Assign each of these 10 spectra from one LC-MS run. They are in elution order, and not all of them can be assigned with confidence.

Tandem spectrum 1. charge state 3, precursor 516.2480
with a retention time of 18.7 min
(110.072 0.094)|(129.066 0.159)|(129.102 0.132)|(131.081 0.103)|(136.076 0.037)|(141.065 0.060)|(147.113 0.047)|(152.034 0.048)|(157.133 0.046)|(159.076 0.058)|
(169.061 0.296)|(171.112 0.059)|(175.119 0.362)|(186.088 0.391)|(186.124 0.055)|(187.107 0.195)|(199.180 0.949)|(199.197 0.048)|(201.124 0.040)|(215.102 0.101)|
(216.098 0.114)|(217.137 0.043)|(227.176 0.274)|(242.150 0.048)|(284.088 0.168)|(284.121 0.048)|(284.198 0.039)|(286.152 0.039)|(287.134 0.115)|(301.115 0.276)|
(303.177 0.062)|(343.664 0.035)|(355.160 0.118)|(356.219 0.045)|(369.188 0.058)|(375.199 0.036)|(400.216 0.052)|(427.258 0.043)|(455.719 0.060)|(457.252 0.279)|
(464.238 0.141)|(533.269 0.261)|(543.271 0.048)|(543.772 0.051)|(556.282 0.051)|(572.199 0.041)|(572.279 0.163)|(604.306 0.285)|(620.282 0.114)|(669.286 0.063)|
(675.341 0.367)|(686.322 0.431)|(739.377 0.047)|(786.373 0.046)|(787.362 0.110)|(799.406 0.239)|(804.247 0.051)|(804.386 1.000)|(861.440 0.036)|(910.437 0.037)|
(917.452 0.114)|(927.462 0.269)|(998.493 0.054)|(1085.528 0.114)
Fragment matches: -
Candidates, best first: none found

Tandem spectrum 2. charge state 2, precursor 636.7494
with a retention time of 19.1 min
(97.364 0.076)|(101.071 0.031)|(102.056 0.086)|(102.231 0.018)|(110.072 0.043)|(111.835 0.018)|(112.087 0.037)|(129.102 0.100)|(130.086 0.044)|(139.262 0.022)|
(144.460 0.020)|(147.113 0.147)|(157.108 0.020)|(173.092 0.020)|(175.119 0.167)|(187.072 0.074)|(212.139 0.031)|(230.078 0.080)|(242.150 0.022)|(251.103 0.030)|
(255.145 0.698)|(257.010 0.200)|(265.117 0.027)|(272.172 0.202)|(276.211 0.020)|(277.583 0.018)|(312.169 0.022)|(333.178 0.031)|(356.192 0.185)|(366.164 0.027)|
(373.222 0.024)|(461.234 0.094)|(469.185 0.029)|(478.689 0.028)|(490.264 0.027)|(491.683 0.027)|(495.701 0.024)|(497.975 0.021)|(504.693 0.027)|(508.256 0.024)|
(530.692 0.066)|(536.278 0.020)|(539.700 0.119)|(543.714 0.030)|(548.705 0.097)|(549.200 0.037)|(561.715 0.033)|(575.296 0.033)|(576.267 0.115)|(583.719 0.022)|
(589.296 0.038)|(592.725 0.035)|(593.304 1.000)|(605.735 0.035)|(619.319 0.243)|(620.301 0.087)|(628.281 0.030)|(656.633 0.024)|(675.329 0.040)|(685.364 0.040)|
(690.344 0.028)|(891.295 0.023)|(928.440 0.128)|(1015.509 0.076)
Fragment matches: -
Candidates, best first: unidentified

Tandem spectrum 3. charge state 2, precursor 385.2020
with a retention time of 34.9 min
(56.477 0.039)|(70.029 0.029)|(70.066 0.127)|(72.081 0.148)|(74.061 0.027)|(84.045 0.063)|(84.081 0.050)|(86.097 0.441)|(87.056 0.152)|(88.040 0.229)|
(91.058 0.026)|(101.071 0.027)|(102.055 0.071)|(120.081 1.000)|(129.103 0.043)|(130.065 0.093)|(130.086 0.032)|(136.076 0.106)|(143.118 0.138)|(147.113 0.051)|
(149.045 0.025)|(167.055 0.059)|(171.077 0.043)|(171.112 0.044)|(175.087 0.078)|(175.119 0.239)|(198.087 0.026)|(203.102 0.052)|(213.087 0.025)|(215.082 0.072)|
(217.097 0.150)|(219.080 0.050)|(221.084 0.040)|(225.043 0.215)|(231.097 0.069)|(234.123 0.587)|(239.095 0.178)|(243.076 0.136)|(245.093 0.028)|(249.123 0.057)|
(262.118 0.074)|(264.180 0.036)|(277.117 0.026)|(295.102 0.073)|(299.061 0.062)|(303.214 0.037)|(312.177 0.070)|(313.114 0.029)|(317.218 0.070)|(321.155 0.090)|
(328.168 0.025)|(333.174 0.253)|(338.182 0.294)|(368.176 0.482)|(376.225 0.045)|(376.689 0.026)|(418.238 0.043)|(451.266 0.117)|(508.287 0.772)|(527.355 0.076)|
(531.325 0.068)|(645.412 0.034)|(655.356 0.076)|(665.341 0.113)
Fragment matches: -
Candidates, best first: unknown

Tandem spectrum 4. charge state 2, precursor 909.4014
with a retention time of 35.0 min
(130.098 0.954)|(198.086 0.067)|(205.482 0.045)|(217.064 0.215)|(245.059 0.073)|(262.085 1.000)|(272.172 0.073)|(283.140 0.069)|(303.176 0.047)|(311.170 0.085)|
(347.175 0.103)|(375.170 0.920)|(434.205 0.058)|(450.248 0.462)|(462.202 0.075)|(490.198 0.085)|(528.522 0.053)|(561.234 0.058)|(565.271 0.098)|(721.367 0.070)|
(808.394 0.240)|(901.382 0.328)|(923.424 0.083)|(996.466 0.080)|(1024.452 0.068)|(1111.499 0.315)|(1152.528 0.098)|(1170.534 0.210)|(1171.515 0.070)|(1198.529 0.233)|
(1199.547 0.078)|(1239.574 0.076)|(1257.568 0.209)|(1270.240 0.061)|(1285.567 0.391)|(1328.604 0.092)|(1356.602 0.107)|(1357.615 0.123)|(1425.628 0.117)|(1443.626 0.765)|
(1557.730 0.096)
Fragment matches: -
Candidates, best first: not identified

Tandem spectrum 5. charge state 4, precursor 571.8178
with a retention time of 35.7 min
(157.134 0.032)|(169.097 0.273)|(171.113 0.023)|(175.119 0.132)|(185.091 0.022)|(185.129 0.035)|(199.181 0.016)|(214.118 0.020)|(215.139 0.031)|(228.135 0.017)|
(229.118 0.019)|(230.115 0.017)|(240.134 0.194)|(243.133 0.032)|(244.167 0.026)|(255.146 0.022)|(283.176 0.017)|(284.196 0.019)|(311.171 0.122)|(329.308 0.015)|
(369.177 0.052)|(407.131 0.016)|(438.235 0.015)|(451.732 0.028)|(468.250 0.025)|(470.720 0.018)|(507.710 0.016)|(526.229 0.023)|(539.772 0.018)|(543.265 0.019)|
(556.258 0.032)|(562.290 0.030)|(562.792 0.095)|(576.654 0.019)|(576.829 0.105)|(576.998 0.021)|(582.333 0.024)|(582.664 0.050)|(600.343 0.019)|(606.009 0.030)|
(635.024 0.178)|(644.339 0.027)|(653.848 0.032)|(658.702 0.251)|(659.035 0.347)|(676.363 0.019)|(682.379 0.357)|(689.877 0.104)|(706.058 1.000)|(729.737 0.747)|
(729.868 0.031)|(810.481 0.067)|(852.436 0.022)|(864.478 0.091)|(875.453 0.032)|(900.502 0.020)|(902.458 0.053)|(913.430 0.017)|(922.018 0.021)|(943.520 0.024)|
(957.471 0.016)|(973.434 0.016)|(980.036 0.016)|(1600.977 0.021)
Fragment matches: -
Candidates, best first: no confident match

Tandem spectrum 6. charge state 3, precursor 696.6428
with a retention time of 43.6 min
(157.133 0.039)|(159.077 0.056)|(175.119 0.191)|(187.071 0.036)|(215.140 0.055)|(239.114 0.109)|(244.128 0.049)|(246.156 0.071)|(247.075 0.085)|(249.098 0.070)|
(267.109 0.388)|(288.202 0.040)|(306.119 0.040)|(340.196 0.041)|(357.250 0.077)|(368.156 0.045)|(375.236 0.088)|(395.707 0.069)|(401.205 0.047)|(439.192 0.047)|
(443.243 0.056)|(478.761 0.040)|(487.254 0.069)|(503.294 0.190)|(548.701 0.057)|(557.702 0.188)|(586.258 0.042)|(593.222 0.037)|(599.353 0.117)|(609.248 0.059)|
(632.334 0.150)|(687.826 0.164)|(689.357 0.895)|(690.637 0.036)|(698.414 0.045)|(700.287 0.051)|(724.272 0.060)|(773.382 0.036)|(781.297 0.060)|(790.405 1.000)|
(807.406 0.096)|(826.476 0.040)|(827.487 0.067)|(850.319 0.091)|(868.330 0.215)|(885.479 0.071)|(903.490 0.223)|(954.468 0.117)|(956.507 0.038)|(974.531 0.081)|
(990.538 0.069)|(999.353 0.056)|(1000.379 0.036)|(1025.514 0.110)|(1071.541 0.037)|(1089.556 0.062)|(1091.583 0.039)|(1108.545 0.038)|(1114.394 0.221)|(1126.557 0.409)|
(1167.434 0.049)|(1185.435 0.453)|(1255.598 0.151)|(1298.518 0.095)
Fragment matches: -
Candidates, best first: unknown

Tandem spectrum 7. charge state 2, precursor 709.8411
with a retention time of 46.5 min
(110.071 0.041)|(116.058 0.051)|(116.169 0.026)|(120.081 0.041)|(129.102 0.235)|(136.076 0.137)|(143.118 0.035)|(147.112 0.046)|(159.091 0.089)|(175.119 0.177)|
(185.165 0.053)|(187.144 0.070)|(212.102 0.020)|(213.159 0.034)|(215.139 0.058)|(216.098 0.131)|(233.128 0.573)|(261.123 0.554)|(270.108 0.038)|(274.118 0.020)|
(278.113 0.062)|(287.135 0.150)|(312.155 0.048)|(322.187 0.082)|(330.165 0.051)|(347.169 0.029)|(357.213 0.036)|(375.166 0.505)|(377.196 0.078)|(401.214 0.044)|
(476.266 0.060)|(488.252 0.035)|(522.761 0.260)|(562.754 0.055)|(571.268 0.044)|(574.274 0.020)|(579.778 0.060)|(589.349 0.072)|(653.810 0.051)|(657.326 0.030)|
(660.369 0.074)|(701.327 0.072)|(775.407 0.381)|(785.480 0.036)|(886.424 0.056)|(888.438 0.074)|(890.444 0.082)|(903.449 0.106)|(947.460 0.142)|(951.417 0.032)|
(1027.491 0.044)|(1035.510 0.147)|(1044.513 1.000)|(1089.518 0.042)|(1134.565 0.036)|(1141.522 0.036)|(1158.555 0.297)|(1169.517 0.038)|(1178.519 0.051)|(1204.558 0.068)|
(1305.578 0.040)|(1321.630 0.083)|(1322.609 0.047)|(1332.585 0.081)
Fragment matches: -
Candidates, best first: unidentified

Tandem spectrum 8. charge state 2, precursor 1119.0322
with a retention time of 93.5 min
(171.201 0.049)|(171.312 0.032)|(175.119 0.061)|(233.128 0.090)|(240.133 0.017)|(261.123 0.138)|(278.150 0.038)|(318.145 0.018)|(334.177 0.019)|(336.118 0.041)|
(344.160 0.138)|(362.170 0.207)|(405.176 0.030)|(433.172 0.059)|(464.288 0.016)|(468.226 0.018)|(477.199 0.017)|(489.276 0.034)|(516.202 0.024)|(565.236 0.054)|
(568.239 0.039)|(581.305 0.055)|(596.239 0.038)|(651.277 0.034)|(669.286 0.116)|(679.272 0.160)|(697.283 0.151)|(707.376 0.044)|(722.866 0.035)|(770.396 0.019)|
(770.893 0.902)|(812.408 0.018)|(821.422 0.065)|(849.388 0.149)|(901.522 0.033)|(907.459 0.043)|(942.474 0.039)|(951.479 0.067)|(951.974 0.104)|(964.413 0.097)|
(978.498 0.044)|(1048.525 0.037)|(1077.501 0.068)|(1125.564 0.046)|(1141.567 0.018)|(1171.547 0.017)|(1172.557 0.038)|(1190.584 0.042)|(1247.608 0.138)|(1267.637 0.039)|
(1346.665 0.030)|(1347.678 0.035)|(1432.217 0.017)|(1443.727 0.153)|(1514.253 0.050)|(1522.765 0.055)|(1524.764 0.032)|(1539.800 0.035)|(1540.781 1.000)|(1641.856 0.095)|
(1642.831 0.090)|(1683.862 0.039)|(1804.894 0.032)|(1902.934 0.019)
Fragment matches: -
Candidates, best first: unknown

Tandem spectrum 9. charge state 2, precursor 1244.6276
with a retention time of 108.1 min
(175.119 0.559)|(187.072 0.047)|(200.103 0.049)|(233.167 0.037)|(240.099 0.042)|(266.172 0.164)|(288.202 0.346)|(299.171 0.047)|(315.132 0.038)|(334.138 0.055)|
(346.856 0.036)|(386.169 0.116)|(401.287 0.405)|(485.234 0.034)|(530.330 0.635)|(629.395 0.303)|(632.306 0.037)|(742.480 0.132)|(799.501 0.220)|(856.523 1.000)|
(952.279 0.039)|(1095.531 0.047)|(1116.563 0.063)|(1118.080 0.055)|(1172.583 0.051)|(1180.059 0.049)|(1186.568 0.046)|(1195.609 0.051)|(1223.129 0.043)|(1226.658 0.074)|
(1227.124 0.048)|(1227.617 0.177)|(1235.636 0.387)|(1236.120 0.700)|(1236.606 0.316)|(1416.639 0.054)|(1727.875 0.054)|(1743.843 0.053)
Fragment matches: -
Candidates, best first: unassigned

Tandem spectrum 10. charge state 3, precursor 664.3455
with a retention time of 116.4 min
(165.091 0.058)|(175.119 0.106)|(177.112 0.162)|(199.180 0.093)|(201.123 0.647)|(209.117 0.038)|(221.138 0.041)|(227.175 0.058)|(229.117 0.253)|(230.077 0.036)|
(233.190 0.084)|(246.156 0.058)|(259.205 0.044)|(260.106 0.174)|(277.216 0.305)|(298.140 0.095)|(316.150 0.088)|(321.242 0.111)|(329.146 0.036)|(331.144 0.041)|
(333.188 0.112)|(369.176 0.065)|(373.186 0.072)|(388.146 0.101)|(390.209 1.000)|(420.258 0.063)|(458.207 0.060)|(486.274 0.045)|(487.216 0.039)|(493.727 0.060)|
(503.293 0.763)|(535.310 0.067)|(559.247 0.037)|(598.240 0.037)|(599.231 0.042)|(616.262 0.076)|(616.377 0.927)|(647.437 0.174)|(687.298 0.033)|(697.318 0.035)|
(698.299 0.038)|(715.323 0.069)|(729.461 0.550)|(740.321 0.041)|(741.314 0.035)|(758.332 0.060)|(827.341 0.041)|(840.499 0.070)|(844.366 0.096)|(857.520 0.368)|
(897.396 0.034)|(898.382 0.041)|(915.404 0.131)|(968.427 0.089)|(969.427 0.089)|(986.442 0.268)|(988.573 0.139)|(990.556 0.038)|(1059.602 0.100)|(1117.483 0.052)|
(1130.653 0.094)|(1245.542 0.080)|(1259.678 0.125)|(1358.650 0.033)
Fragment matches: -
Candidates, best first: unassigned

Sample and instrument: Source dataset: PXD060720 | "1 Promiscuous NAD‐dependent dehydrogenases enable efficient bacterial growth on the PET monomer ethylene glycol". Derived from Paracoccus denitrificans SD1. Sample details: material: cells. Peptides were produced with trypsin as the protease. The measurements used Orbitrap Exploris 480 as the mass spectrometer and HCD for fragmentation.